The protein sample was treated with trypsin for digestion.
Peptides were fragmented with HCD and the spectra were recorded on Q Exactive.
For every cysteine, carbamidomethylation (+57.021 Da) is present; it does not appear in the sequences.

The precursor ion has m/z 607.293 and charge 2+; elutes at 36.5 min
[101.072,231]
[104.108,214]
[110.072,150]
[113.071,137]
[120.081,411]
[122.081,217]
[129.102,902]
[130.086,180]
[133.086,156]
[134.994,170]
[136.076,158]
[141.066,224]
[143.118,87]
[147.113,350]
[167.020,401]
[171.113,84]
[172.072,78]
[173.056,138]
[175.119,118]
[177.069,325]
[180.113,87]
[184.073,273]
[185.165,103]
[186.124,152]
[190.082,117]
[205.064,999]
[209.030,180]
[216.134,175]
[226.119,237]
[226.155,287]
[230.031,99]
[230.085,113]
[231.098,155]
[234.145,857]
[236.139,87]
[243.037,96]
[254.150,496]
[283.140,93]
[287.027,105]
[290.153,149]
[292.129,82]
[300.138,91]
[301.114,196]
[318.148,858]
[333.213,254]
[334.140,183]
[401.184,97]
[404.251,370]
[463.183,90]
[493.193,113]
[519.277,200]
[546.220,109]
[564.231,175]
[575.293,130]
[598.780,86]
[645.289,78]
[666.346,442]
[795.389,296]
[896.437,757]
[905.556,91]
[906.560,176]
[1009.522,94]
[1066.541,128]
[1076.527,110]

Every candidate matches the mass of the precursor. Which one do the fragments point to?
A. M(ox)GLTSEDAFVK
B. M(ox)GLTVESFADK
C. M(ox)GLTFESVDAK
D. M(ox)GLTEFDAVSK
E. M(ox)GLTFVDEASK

D, sequence M(ox)GLTEFDAVSK. Compare the matched b and y ions: 7 for A, 7 for B, 8 for C, 12 for D and 8 for E.

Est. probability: 0.99
Interpreted peaks: immonium F at 120.08; y(1)-H2O+ at 129.10; y(1)-NH3+ at 130.09; b(2)-CH4SO+ at 141.07; internal-GL-CO at 143.12; y(1)+ at 147.11; internal-GL at 171.11; a(2)+ at 177.07; b(2)+ at 205.06; y(2)-H2O+ at 216.13; internal-TE at 231.10; y(2)+ at 234.15; b(3)-CH4SO+ at 254.15; a(3)+ at 290.15; b(3)-H2O+ at 300.14; b(3)+ at 318.15; y(3)+ at 333.21; internal-FDA at 334.14; b(4)-H2O+ at 401.18; y(4)+ at 404.25; internal-EFDA at 463.18; internal-TEFD at 493.19; y(5)+ at 519.28; parent-CH4SO++ at 575.29; parent-NH3++ at 598.78; y(6)+ at 666.35; y(7)+ at 795.39; y(8)+ at 896.44; y(9)+ at 1009.52; y(10)+ at 1066.54